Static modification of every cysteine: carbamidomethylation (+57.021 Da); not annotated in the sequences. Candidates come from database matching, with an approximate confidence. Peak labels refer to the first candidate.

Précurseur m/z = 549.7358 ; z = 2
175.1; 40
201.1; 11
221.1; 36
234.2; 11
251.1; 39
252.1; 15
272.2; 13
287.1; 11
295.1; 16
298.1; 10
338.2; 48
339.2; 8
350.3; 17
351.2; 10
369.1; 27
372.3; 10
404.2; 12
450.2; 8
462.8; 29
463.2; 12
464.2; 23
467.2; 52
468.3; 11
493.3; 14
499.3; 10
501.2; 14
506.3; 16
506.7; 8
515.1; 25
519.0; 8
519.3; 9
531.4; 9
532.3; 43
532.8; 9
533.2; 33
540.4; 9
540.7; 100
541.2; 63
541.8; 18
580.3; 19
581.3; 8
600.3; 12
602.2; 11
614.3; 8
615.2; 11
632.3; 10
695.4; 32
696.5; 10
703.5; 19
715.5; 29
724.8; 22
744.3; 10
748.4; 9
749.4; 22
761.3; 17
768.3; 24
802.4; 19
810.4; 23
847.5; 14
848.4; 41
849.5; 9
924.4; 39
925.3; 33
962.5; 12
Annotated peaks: 540.7 = prec-H2O(2+) | 467.2 = y3 | 338.2 = y2 | 175.1 = y1 or b2 | 924.4 = y7 | 695.4 = y5 | 462.8 = y7(2+) | 810.4 = y6 | 580.3 = y4 | 761.3 = b7 | 506.3 = y8(2+) | 501.2 = b5-H2O | 272.2 = b3-NH3 | 404.2 = b4 | 615.2 = b6-NH3 | 468.3 = y3+i | 632.3 = b6 | 696.5 = y5+i | 744.3 = b7-NH3 | 519.3 = b5 | 614.3 = b6-H2O | 450.2 = y3-NH3 | 581.3 = y4+i
Proposed sequence: SSNDDLEYR
P(correct): 99%
PTMs: none
Mass error: -5.0 ppm
Matched intensity: 41%
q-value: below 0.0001
Observed mass: 1097.457 Da

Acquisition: The sample was taken from Prymnesium parvum. Sample conditions: strain: 12B1; material: lyophilized cell pellet; extract: tryptic peptides (urea/SDS lysate). Enzyme used for proteolysis: trypsin. Peptides were fragmented with CID and the spectra were recorded on Orbitrap Fusion. Low-resolution MS/MS; allow 0.5 m/z on fragment masses.